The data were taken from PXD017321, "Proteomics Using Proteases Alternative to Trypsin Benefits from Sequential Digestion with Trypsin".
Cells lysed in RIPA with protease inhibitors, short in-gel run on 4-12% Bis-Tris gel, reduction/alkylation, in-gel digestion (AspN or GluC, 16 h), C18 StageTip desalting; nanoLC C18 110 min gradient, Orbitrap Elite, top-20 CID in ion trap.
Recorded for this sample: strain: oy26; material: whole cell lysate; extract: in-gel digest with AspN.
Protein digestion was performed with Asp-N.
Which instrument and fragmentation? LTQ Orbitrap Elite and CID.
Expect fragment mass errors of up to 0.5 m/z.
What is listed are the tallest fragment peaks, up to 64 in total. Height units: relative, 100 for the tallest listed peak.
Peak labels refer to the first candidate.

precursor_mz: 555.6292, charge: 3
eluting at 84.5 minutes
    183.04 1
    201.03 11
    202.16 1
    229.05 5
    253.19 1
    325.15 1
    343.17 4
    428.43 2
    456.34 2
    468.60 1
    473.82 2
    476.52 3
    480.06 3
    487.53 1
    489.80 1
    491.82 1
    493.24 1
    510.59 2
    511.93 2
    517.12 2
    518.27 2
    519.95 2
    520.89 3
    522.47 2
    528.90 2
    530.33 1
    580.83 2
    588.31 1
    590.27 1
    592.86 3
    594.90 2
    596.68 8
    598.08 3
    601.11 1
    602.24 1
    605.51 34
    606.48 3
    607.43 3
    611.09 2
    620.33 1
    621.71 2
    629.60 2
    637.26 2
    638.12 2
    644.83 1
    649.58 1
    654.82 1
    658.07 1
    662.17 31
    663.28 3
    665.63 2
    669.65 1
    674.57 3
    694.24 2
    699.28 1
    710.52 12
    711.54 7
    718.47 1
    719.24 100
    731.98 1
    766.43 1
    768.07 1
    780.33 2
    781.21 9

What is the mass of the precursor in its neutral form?
(m/z − 1.00728) × 3 = 1663.866 Da.

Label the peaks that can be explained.
201.03 a2; 229.05 b2; 343.17 b3; 456.34 b4; 476.52 y8^2+; 605.51 y10^2+; 662.17 y11^2+; 719.24 y12^2+

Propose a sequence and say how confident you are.
DLNIEETVLKEKYA
Confidence: firm

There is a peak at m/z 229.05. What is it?
m/z 229.05 is due to b2, that is, the first 2 residues (DL), charge 1+.

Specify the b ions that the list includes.
b2, b3 and b4.